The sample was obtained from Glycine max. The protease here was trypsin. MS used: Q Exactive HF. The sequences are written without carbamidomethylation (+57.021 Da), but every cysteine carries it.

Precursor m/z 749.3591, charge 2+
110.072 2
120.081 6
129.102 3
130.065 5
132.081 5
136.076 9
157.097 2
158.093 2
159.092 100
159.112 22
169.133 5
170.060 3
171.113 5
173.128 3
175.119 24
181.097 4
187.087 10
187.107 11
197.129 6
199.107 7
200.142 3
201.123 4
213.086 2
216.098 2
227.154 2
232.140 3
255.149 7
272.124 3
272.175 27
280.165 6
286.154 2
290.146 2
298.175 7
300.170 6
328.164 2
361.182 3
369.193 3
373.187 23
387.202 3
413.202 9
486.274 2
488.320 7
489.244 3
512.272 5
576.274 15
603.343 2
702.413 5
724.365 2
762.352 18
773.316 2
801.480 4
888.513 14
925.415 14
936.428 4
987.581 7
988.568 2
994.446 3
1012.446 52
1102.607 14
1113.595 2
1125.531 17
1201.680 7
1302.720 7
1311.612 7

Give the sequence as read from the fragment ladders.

Precursor m/z 749.3591, charge 2+, neutral mass 1496.704 Da.

The y series goes from the C-terminus, and its starting value is water plus a proton (19.018):
y1 175.119: +156.101 = R
y2 290.146: +115.027 = D
y3 361.182: +71.036 = A
y4 489.244: +128.062 = Q
y5 576.274: +87.030 = S
y6 762.352: +186.078 = W
y7 925.415: +163.063 = Y
y8 1012.446: +87.031 = S
y9 1125.531: +113.085 = L/I
y10 1311.612: +186.081 = W
Intact peptide (MH+) less the final y ion: 186.10 = perhaps W, or S + V (order unknown)

From the N-terminus, the b series, with one proton (1.007) as its origin:
b2 187.107: +186.100 = perhaps S + V (order unknown)
b3 373.187: +186.080 = W
b4 486.274: +113.087 = L/I

So far the sequence reads <186.100>WLSYWSQADR, with masses in place of the unread parts. L stands for leucine or isoleucine, which have the same mass.

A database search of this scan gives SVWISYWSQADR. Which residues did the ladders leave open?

Gap 186.100 -> SV (186.100)
The whole peptide comes to 1496.705 Da, against 1496.704 measured.

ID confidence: very high, 99%
Interpreted peaks: 136.076 (immonium Y); 158.093 (y1-NH3); 159.092 (immonium W); 159.112 (a2); 173.128 (internal IS-CO); 175.119 (y1); 187.107 (b2); 201.123 (internal IS); 216.098 (internal SQ); 272.175 (internal WI-CO); 286.154 (internal VW); 290.146 (y2); 300.170 (internal WI); 361.182 (y3); 369.193 (internal WIS-H2O); 373.187 (b3); 387.202 (internal WIS); 486.274 (b4); 489.244 (y4); 576.274 (y5); 762.352 (y6); 925.415 (y7); 994.446 (y8-H2O); 1012.446 (y8); 1125.531 (y9); 1311.612 (y10)
Likely interfering peptide: VPTVDVSVVDLTVR (2+), giving 197.129 (b2); 298.175 (b3); 488.320 (y4); 512.272 (b5); 603.343 (y5); 702.413 (y6); 801.480 (y7); 888.513 (y8); 987.581 (y9); 1102.607 (y10); 1201.680 (y11); 1302.720 (y12)